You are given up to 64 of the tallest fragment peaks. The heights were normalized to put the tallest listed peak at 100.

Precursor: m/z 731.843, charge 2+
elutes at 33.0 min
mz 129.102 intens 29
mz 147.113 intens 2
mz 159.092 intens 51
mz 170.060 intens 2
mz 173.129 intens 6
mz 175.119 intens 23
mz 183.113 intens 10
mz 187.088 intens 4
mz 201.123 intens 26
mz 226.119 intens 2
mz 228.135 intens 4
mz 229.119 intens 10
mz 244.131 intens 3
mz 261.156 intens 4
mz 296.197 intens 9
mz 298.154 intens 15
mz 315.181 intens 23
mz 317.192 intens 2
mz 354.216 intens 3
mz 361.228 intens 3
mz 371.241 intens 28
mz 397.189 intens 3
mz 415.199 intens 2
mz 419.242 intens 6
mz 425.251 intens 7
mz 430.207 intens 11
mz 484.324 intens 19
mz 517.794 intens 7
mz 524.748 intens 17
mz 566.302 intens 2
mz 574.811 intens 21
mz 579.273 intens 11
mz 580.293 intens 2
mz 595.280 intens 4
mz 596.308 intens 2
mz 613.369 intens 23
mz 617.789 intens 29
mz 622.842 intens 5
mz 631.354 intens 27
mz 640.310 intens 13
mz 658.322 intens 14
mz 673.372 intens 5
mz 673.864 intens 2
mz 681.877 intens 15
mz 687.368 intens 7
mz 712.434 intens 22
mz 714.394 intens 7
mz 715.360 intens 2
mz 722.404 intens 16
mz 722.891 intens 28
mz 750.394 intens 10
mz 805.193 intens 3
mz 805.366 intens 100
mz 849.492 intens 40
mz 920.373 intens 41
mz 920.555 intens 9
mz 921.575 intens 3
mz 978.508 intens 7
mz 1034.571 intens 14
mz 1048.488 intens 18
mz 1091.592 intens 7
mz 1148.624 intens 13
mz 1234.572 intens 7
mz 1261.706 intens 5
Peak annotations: 159.09 Imm-W; 175.12 y1+; 201.12 a2+; 229.12 b2+; 397.19 b3-H2O+; 415.20 b3+; 419.24 y3+; 430.21 internal WKD; 524.75 y8++; 579.27 y4+; 617.79 y9++; 640.31 b5-H2O+; 658.32 b5+; 805.37 y6+; 1048.49 y8+; 1234.57 y9+
Match: EVWKDPEC[Carbamidomethyl]PFR
Assignment confidence: 99%
Theoretical neutral mass: 1461.6711 Da
Matched intensity: 39%
Cleavages seen: 6 of 10
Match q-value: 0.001
Protein's organism: Psylliodes chrysocephalus
Neutral mass: 1461.671 Da
Likely co-fragmented peptide: VTLNNAHVELPVR, 2+, precursor 731.41. Ions: 371.24 y3+; 484.32 y4+; 613.37 y5+; 712.43 y6+; 750.39 b7+; 849.49 y7+; 978.51 b9+; 1034.57 y9+; 1091.59 b10+; 1148.62 y10+; 1261.71 y11+

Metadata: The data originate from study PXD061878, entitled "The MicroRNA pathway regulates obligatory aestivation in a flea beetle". The analysed material came from Psylliodes chrysocephalus. The sample: material: whole body, adult females (pool of 4). Protein cleavage by trypsin. The instrument was Q Exactive, and the fragmentation method was HCD.